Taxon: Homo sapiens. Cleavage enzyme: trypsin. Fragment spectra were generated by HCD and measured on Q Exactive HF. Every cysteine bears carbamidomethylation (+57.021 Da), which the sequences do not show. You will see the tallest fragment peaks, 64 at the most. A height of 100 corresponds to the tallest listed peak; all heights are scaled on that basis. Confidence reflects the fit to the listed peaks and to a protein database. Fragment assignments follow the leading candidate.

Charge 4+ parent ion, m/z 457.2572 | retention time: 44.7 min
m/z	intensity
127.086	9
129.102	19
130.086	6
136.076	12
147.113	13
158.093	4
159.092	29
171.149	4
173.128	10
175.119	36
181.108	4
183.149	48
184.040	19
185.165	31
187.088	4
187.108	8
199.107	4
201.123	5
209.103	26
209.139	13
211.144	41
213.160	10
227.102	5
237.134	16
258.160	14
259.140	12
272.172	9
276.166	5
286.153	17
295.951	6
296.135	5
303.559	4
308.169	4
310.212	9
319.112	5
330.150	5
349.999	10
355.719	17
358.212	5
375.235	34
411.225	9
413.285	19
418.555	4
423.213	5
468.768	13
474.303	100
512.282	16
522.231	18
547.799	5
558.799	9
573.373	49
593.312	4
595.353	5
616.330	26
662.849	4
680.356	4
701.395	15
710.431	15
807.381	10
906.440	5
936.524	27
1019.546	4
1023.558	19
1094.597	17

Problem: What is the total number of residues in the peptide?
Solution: Number of residues: 16.

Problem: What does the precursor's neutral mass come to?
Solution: The m/z less the proton mass (1.00728), all multiplied by 4, is 1825.000 Da.

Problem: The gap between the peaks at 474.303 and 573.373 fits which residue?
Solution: The interval measures 99.070 and matches valine (V), residue mass 99.068.

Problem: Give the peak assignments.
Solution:
175.119 y1
276.166 y2
375.235 y3
474.303 y4
573.373 y5
710.431 y6
355.719 y6++
936.524 y8
468.768 y8++
1023.558 y9
512.282 y9++
1094.597 y10
547.799 y10++
616.330 y11++
411.225 y11+++
211.144 b2
310.212 b3
595.353 b5
558.799 b10++
418.555 b11+++
158.093 y1-NH3
259.140 y2-NH3
358.212 y3-NH3
183.149 a2
173.128 int VT-CO
181.108 int HA-CO
185.165 int LV-CO
199.107 int PE-CO
201.123 int VT
209.103 int HA
209.139 int VH-CO
213.160 int LV
227.102 int PE
237.134 int VH
258.160 int VW-CO
286.153 int VW
296.135 int HAS
308.169 int VHA
423.213 int WVH
159.092 imm. W

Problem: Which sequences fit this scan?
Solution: PLVWVHASPEHVVVTR (high, 99%)

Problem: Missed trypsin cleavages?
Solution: None present.

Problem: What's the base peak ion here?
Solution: The ion at m/z 474.303 is y4, corresponding to the last 4 residues (VVTR), charge 1+.